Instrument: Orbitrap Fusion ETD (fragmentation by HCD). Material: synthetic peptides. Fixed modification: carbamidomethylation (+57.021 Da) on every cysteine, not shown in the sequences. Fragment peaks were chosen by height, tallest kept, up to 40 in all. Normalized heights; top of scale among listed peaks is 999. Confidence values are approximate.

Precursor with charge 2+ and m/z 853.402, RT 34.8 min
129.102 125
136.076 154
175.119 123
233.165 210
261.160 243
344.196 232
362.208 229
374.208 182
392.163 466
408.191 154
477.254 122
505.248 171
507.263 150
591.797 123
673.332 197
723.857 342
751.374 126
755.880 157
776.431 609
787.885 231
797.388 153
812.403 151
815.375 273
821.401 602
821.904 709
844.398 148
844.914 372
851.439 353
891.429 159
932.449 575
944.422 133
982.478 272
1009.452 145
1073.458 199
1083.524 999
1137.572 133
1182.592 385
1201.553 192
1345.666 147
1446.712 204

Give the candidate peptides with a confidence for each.
MPYLKEEPYFGM(+15.99)GK
Posterior probability: 99%

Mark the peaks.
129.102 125 y1-H2O
136.076 154 Imm-Y
175.119 123 ?
233.165 210 ?
261.160 243 ?
344.196 232 y4-CH4SO
362.208 229 ?
374.208 182 internal PYL
392.163 466 b3
408.191 154 y4
477.254 122 a4
505.248 171 b4
507.263 150 ?
591.797 123 ?
673.332 197 ?
723.857 342 ?
751.374 126 y7-CH4SO
755.880 157 y13-CH4SO^2
776.431 609 ?
787.885 231 y13^2
797.388 153 ?
812.403 151 ?
815.375 273 y7
821.401 602 prec-CH4SO^2
821.904 709 prec-CH4SO^2 13C
844.398 148 prec-H2O^2
844.914 372 ?
851.439 353 ?
891.429 159 b7
932.449 575 ?
944.422 133 y8
982.478 272 ?
1009.452 145 y9-CH4SO
1073.458 199 y9
1083.524 999 ?
1137.572 133 y10-CH4SO
1182.592 385 ?
1201.553 192 y10
1345.666 147 ?
1446.712 204 ?

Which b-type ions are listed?
b3, b4 and b7.

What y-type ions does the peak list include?
y4, y7, y8, y9, y10 and y13.

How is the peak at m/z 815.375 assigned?
The ion observed at m/z 815.375 is y7. It represents the last 7 residues (PYFGMGK), charge 1+.